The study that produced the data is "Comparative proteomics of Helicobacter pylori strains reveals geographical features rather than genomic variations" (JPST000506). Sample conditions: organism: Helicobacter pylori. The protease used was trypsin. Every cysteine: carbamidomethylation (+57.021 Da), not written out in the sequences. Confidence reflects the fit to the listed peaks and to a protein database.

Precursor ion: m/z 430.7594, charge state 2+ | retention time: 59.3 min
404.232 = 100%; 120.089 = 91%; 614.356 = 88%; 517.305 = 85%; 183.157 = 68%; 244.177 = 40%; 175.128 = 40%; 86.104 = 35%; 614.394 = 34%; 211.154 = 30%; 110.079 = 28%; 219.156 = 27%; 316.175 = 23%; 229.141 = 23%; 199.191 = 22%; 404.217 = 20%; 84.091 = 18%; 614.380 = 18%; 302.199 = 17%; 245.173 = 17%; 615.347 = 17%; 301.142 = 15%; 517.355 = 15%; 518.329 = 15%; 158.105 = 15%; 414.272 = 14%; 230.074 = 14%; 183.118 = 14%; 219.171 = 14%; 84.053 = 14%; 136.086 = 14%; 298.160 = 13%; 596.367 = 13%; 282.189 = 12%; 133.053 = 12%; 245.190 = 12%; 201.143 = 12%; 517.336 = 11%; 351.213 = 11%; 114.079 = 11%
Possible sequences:
- FVPLASAR	95%
PTMs: none
Elemental formula: C40H65N11O10
Theoretical neutral mass: 859.4916 Da
Precursor error: +14.7 ppm
Share of listed intensity explained: 27%
Bond coverage: 4 of 7
Source protein: Aspartate-semialdehyde dehydrogenase (asd, Q9ZK28)
Measured neutral mass: 859.504 Da
Assigned peaks: y4 (404.232), y5 (517.305), y6 (614.356), b6 (615.347)